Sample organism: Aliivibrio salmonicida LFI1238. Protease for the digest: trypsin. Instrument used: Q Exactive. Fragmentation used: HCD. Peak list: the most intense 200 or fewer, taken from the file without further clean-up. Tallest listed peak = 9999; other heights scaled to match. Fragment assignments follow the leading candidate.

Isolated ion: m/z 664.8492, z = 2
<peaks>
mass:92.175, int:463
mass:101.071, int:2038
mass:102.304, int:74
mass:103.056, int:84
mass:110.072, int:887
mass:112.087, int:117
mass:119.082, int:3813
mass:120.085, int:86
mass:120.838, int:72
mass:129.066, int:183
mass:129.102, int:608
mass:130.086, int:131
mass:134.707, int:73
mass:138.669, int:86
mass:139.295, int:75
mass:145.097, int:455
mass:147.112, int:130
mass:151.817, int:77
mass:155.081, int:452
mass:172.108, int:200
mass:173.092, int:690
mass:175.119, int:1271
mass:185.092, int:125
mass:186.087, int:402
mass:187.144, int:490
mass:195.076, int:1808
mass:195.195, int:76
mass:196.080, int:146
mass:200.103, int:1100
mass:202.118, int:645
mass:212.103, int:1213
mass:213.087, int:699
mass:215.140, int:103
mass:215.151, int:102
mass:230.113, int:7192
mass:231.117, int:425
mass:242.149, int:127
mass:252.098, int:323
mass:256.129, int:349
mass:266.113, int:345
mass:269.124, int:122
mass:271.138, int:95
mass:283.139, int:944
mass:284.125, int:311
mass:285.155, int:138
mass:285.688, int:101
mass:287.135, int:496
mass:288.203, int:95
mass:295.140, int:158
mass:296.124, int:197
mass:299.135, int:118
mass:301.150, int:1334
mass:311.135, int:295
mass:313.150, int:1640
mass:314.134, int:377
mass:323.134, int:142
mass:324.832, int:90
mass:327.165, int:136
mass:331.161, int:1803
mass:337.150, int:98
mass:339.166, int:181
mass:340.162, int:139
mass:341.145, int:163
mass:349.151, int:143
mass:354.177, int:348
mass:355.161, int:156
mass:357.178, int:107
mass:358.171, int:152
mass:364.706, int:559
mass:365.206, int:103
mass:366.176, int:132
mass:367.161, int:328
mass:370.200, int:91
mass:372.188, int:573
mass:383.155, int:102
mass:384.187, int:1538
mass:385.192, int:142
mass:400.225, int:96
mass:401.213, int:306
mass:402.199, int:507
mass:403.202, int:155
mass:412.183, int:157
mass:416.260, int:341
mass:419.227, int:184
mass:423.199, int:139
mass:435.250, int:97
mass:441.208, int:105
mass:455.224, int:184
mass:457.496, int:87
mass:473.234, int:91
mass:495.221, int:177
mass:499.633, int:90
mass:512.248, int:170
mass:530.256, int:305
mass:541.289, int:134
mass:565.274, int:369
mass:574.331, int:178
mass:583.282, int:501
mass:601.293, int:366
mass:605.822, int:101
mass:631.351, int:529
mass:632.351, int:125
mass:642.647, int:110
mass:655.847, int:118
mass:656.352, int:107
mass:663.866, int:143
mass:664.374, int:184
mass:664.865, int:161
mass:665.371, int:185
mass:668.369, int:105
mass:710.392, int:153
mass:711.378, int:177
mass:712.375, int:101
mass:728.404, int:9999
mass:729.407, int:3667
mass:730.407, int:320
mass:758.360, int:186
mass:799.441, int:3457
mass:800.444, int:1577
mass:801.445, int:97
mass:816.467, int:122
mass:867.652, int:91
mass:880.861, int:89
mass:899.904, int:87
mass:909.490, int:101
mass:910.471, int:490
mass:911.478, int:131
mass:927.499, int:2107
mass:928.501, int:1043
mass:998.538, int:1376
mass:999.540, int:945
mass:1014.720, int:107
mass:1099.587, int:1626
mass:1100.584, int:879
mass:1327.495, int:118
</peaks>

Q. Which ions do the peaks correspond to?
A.
101.071	imm(Q)
112.087	imm(R-NH3)
129.066	GA internal
145.097	TA-CO internal
155.081	PG internal
172.108	AQ-CO internal
173.092	TA internal
175.119	y1
200.103	AQ internal
202.118	a2
212.103	b2-H2O
213.087	b2-NH3
230.113	b2
231.117	b2 iso1
242.149	GAL internal
271.138	AQA internal
283.139	APGG internal
287.135	GTGA internal
288.203	y2
301.150	QTA internal
313.150	b3-H2O
314.134	b3-NH3
331.161	b3
354.177	QAPG internal
364.706	y8(2+)
365.206	y8(2+) iso1
372.188	TAQA internal
384.187	b4-H2O
385.192	b4-H2O iso1
400.225	y9(2+)
402.199	b4
403.202	b4 iso1
416.260	y4
441.208	PGGTGA internal
512.248	b5-H2O
530.256	b5
541.289	y12-H2O(2+)
574.331	y6
583.282	b6-H2O
601.293	b6
631.351	y7
632.351	y7 iso1
655.847	p-H2O(2+)
656.352	p-H2O(2+) iso1
710.392	y8-H2O
711.378	y8-NH3
712.375	y8-NH3 iso1
728.404	y8
729.407	y8 iso1
730.407	y8 iso2
799.441	y9
800.444	y9 iso1
801.445	y9 iso2
909.490	y10-H2O
910.471	y10-NH3
911.478	y10-NH3 iso1
927.499	y10
928.501	y10 iso1
998.538	y11
999.540	y11 iso1
1099.587	y12
1100.584	y12 iso1

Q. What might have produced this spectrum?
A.
1) TQTAQAPGGTGALR (0.99)

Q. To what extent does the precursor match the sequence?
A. Using the theoretical m/z of 664.8495, one obtains an error of -0.4 ppm.

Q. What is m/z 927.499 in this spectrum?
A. Ion: y10. m/z: 927.499. Corresponds to the last 10 residues (QAPGGTGALR), charge 1+.

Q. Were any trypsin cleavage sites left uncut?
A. There are none.

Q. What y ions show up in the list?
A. y1, y2, y4, y6, y7, y8, y9, y10, y11 and y12.